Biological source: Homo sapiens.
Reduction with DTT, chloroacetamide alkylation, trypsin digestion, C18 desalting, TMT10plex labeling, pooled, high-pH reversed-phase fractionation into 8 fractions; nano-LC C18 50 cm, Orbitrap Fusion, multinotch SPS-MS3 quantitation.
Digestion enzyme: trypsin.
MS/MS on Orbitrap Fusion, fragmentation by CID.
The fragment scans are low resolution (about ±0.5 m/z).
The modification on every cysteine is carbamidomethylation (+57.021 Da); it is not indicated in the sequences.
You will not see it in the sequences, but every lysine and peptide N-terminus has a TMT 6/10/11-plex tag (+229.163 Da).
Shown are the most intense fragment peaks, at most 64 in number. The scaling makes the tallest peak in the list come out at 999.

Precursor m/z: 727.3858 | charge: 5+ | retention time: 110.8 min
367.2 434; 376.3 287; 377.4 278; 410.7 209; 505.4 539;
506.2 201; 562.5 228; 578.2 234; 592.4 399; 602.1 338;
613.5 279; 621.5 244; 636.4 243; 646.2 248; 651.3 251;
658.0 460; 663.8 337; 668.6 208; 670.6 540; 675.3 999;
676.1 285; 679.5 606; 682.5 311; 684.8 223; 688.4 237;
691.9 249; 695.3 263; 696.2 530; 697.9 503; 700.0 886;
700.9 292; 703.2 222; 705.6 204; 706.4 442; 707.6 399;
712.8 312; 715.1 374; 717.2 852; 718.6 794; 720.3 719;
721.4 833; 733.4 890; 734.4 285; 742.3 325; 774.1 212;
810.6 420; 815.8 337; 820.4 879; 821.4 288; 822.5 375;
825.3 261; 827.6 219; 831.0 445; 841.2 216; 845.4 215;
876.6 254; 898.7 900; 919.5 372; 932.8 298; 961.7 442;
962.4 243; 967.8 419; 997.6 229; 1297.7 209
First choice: TIPELSVRPSELEDGHTALNTHSVSPMEK (prob. 99%)
Protein: Protein RRP5 homolog (PDCD11, Q14690); Protein's organism: Homo sapiens
Fragment annotation: {"376.3": "y1", "410.7": "y5 2+", "505.4": "y2", "613.5": "y15 3+", "636.4": "y3", "670.6": "b4", "697.9": "b17 3+", "733.4": "y4", "734.4": "y4 isotope", "820.4": "y5", "821.4": "y5 isotope", "841.2": "b13 2+", "876.6": "b22 3+", "898.7": "b14 2+", "919.5": "y6", "967.8": "b25 3+"}